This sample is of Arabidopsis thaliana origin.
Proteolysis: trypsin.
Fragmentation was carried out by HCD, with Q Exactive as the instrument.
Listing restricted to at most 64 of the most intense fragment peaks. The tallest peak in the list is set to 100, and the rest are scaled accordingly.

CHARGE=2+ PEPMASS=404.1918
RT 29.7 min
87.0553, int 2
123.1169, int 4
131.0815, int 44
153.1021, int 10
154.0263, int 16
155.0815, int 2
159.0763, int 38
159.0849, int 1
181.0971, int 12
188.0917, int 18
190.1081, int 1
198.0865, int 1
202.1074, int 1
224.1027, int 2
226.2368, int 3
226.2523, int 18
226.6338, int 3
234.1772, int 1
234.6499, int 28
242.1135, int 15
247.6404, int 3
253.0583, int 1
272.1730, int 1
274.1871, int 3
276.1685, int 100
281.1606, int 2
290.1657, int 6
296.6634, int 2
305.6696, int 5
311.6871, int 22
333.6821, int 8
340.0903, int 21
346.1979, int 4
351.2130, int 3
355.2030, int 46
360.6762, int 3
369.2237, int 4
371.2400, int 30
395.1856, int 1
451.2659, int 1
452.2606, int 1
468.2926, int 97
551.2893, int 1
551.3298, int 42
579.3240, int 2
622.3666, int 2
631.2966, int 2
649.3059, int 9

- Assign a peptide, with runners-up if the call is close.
  - SAT(+79.97)PPRV - 0.99

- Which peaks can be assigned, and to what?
  131.0815: a2, 159.0763: b2, 234.6499: y4²⁺, 242.1135: b3-H3PO4, 253.0583: int. AT(+79.97), 274.1871: y2, 276.1685: y5-H3PO4²⁺, 296.6634: b6-H3PO4²⁺, 311.6871: y6-H3PO4²⁺, 340.0903: b3, 351.2130: int. PPR, 355.2030: parent-H3PO4²⁺, 360.6762: y6²⁺, 371.2400: y3, 395.1856: parent-H2O²⁺, 451.2659: y4-NH3, 468.2926: y4, 551.3298: y5-H3PO4, 622.3666: y6-H3PO4, 631.2966: y5-H2O, 649.3059: y5